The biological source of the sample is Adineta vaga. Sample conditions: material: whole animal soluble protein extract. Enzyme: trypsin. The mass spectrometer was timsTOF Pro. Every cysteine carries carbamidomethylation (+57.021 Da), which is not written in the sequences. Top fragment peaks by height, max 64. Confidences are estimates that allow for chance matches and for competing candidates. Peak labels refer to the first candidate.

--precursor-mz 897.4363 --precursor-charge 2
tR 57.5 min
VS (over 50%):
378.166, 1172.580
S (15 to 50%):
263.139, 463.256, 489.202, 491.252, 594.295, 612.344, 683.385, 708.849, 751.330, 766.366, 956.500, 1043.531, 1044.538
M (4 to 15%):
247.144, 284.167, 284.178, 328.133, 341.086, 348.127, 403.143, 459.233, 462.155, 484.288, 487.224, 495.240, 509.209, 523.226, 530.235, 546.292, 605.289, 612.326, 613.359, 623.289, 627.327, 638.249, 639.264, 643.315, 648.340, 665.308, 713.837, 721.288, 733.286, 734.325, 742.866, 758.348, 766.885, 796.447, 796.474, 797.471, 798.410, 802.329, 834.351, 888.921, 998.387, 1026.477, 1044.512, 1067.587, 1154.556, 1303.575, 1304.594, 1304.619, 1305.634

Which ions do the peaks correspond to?
y(2) +HK 284.167
y(4) +SI 484.288
y(5) +Q 612.344
y(6) +A 683.385
y(7) +I 796.474
y(8) +C 956.500
y(9) +S 1043.531
y(10) +E 1172.580
y(12)++ +LM 708.849
y(13)++ +D 766.366
b(2) +YV 263.139
b(3) +D 378.166
b(4) +L 491.252
b(6) +ME 751.330
b(8) +SC 998.387
y(10)-H2O 1154.556
y(11)-H2O++ 643.315
a(4) 463.256
precursor-NH3++ 888.921
int DLME 489.202
y(9) isotope 1044.538

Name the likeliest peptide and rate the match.
YVDLMESCIAQSIHK
Reliability: 0.99

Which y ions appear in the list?
y2, y4, y5, y6, y7, y8, y9, y10, y12 and y13.

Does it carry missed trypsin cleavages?
The peptide contains none.

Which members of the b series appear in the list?
b2, b3, b4, b6 and b8.